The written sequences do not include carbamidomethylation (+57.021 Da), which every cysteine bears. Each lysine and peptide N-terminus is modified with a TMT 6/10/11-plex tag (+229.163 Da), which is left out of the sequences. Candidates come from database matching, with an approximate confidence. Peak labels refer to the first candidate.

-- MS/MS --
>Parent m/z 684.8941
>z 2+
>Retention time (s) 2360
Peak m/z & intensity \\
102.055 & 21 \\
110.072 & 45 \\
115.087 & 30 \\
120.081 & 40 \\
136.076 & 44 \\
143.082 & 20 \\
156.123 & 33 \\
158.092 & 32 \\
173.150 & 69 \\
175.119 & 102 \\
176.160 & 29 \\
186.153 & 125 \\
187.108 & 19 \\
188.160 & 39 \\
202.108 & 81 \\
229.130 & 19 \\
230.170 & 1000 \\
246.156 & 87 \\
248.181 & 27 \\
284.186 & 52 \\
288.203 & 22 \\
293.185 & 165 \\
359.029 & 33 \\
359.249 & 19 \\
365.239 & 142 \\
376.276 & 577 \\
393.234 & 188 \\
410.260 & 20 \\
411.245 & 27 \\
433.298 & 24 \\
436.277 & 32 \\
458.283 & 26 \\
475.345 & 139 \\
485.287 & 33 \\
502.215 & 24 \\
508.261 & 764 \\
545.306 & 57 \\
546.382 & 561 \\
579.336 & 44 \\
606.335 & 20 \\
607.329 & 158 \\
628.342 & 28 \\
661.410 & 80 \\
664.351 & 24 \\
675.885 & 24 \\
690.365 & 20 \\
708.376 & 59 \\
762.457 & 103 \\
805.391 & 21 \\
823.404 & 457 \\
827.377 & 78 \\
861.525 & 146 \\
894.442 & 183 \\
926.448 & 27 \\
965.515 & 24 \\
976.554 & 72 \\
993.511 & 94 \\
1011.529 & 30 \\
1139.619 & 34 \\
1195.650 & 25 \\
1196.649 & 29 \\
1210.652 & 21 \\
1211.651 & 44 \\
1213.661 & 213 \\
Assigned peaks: [(376.276, "y1"), (475.345, "y2"), (546.382, "y3"), (661.410, "y4"), (762.457, "y5"), (861.525, "y6"), (976.554, "y7"), (393.234, "b1"), (508.261, "b2"), (607.329, "b3"), (708.376, "b4"), (823.404, "b5"), (894.442, "b6"), (993.511, "b7"), (359.249, "y1-NH3"), (690.365, "b4-H2O"), (805.391, "b5-H2O"), (365.239, "a1"), (579.336, "a3"), (965.515, "a7"), (675.885, "precursor-H2O^2+"), (136.076, "immonium Y"), (230.170, "intact tag")]
Ranking: {"YDVTDAVK": "99%"}
Molecular formula: C56[13C]8H103N11[15N]2O19
Monoisotopic mass: 1367.7702 Da
Matched intensity: 72%
Bond coverage: 7 of 7
Protein: Collagen alpha-5(VI) chain (Col6a5, A6H584)
Residues: 1153-1160
Neutral mass: 1367.774 Da
Residues the ladder does not order: none

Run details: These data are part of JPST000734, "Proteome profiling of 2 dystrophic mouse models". Sample organism: Mus musculus. The protease here was trypsin. Instrument: Q Exactive (fragmentation by HCD).